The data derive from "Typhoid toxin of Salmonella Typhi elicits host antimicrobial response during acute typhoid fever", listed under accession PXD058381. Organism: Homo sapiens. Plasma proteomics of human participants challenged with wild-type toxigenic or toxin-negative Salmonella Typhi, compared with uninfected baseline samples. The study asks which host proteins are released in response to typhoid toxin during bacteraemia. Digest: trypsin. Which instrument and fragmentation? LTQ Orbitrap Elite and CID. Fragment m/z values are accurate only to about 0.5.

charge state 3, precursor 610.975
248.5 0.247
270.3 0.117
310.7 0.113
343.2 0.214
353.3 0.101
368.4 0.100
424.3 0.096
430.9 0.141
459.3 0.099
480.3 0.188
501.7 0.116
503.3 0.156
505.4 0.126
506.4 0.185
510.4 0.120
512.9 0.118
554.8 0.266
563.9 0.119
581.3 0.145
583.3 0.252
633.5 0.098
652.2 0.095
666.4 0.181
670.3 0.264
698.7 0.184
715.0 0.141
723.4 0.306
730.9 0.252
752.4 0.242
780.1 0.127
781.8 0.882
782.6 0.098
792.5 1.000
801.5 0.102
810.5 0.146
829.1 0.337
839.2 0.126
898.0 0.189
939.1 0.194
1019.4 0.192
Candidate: [Formyl]-KITEVALMGHLSC[Carbamidomethyl]DTK, good, 85%
Mods: formylation on the N-terminus and carbamidomethylation on C13; Molecular formula: C77H131N21O26S2; Calculated mass: 1829.9016 Da; Cleavages seen: 8 of 15; From protein: Apolipoprotein B-100 (APOB, P04114); Residues: 1100-1115; Organism: Homo sapiens; Neutral mass: 1829.903 Da; Order not shown by the fragments: K1-I2, V5-A6, L7-M8, L11-D14, T15-K16
Fragment assignments: b14^2 (792.5), y14^2 (781.8), y15-H2O^2 (829.1), y6 (723.4), b10^2 (554.8), b6 (670.3), y13^2 (730.9), a3 (343.2), y12^2 (666.4), y10^2 or b5-H2O (581.3), y7^2 (430.9), b2 (270.3), y8^2 (459.3)